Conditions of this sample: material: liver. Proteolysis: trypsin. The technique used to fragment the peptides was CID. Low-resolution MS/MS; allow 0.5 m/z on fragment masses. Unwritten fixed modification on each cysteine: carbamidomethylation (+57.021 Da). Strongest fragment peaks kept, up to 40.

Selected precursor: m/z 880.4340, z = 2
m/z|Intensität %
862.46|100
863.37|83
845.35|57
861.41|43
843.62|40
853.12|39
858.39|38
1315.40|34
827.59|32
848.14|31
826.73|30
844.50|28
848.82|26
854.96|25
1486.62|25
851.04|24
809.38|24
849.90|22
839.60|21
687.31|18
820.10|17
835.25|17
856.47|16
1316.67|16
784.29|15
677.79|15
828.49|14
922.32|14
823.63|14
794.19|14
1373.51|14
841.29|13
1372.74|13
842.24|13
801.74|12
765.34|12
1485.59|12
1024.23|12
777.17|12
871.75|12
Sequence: unknown
Neutral mass: 1758.853 Da